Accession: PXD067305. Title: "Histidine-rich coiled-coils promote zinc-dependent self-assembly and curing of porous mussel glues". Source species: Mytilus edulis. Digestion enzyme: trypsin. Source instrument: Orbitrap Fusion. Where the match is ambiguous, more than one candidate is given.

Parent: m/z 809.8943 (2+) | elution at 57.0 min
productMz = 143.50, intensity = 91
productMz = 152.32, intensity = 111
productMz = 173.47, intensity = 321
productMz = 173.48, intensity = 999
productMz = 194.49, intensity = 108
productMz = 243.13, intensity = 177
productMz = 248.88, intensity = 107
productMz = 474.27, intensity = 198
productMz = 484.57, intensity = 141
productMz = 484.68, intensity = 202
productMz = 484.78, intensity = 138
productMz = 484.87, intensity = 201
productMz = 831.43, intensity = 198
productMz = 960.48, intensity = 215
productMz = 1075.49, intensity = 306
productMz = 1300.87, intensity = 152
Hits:
- LESTLDELEDGLER [90%]
Formula: C67H111N17O29; Monoisotopic mass: 1617.7734 Da; Explained intensity: 30%; Backbone bonds with an ion: 5 of 13; Stretches of unproven order: L1-E2, S3-L5, L8-D10, G11-R14
Annotated peaks: 474.27 y4, 831.43 y7, 960.48 y8, 1075.49 y9, 243.13 b2